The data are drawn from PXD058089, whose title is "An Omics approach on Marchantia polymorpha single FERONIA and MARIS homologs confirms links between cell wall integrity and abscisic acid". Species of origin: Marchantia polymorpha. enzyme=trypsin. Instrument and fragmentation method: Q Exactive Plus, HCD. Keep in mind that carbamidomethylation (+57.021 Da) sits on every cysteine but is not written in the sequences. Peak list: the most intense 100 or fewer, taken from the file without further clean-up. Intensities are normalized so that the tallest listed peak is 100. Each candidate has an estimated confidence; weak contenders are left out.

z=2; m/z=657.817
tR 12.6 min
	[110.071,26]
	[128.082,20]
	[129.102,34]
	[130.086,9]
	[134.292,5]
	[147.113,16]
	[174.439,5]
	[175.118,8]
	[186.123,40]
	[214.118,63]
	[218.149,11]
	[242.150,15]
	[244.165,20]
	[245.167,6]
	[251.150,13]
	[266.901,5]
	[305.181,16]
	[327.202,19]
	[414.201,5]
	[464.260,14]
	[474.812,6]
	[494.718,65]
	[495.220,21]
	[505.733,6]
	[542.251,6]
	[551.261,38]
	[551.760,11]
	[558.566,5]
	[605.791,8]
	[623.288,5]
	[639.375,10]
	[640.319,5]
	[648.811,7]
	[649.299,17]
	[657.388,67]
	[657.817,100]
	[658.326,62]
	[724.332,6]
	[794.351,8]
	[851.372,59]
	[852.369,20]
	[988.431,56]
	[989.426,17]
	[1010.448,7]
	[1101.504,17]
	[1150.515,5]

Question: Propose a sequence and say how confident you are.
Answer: NVIHGSDSAESAK (confidence 0.99)

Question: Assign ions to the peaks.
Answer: 147.113: y1; 218.149: y2; 305.181: y3; 794.351: y8; 851.372: y9; 988.431: y10; 494.718: y10^2+; 1101.504: y11; 551.261: y11^2+; 214.118: b2; 327.202: b3; 464.260: b4; 1010.448: b10; 505.733: b10^2+; 129.102: y1-H2O; 130.086: y1-NH3; 542.251: y11-H2O^2+; 1150.515: b12-H2O; 186.123: a2; 648.811: prec-H2O^2+; 649.299: prec-NH3^2+; 657.817: prec^2+; 251.150: internal IH; 110.071: immonium H; 495.220: y10^2+ isotope; 551.760: y11^2+ isotope; 852.369: y9 isotope; 989.426: y10 isotope

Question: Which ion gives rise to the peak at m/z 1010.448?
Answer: For m/z 1010.448, the assignment is b10: the first 10 residues (NVIHGSDSAE), charge 1+.

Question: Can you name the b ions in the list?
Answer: b2, b3, b4 and b10.